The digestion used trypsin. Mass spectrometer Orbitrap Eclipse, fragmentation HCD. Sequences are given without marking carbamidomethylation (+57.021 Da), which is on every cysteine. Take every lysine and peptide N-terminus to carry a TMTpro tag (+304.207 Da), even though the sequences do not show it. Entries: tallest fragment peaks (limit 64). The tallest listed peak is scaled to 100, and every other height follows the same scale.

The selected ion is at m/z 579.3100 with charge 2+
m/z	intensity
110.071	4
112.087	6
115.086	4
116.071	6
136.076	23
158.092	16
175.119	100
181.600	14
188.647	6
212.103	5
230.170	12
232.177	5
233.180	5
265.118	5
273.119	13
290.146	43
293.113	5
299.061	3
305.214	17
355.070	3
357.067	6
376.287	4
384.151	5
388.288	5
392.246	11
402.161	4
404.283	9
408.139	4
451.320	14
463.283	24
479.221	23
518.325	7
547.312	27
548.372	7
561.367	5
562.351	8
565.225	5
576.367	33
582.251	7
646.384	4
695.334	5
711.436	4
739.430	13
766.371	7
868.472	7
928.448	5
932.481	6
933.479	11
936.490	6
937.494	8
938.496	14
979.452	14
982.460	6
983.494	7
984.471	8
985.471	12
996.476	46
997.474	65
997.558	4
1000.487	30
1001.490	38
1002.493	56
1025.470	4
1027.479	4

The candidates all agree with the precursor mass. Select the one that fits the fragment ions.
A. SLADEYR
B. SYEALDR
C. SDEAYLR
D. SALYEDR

Best fit: D
Matched b and y ions by option: 6 for A, 6 for B, 4 for C and 11 for D.

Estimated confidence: 0.99
Annotation:
m/z 112.087: immonium R-NH3
m/z 136.076: immonium Y
m/z 158.092: y1-NH3
m/z 175.119: y1
m/z 273.119: y2-NH3
m/z 290.146: y2
m/z 305.214: whole tag
m/z 392.246: b1
m/z 402.161: y3-NH3
m/z 408.139: int. YED
m/z 463.283: b2
m/z 548.372: a3
m/z 565.225: y4-NH3
m/z 576.367: b3
m/z 582.251: y4
m/z 695.334: y5
m/z 711.436: a4
m/z 739.430: b4
m/z 766.371: y6
m/z 868.472: b5
m/z 983.494: b6